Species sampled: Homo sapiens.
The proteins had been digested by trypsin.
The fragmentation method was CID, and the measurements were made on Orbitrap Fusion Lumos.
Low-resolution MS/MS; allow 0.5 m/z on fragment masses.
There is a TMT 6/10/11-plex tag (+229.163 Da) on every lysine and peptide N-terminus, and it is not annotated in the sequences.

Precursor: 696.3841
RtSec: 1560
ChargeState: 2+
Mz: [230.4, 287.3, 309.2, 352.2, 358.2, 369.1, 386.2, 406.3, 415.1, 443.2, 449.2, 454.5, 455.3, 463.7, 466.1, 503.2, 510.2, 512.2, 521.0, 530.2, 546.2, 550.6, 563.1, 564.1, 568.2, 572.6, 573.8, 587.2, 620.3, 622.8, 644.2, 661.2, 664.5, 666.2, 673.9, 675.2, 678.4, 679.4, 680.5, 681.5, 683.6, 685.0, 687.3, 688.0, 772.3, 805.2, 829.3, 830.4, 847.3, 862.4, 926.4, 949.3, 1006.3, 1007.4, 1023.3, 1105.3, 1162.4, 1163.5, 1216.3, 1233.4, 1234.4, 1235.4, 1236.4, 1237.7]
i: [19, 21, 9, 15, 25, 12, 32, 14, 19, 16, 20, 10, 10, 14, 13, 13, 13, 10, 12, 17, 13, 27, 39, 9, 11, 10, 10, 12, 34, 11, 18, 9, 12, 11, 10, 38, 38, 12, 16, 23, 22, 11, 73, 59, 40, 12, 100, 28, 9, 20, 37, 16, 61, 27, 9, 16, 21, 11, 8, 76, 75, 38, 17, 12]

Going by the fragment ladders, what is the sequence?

In neutral form, the 2+ precursor at m/z 696.3841 has a mass of 1390.754 Da.

From the C-terminus, the y series, with water plus one proton (19.018) as its origin:
y(n) 369.1: +350.1 = an unread stretch
y(n) 466.1: +97.0 = P
y(n) 563.1: +97.0 = P
y(n) 620.3: +57.2 = G
y(n) 805.2: +184.9 = a gap that fits A + N, or G + Q (order open)
y(n) 862.4: +57.2 = G
y(n) 949.3: +86.9 = S
y(n) 1006.3: +57.0 = G
Last y ion to MH+: 385.5 = a gap that fits R, or G + V, after taking off the terminal +229.16 (order open)

The b-ion series, read from the N-terminus, with a start of 1.007 (one proton):
b(n) 386.2: +385.2 = a gap that fits R, or G + V, after taking off the terminal +229.16 (order open)
b(n) 443.2: +57.0 = G
b(n) 530.2: +87.0 = S
b(n) 587.2: +57.0 = G
b(n) 644.2: +57.0 = G
b(n) 772.3: +128.1 = Q
b(n) 829.3: +57.0 = G
b(n) 926.4: +97.1 = P
b(n) 1023.3: +96.9 = P
Last b ion to whole peptide (MH+, less water): 350.5 = an unread stretch

Combined: <385.2>GSGGQGPP<350.1>. These steps give only the mass of each gap.

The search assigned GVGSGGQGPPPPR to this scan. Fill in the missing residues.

[TMT6plex]-GV accounts for the 385.2 gap (calc. 385.253).
PPR accounts for the 350.1 gap (calc. 350.207).
Calculated mass 1390.752 Da; observed 1390.754 Da.

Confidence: secure, 99%
Peaks accounted for: {"358.2": "a2", "369.1": "y3", "386.2": "b2", "415.1": "a3", "443.2": "b3", "449.2": "y4-NH3", "466.1": "y4", "512.2": "b4-H2O", "530.2": "b4", "546.2": "y5-NH3", "563.1": "y5", "564.1": "y5 isotope", "587.2": "b5", "620.3": "y6", "644.2": "b6", "687.3": "p-H2O^2+", "772.3": "b7", "805.2": "y8", "829.3": "b8", "830.4": "b8 isotope", "862.4": "y9", "926.4": "b9", "949.3": "y10", "1006.3": "y11", "1007.4": "y11 isotope", "1023.3": "b10"}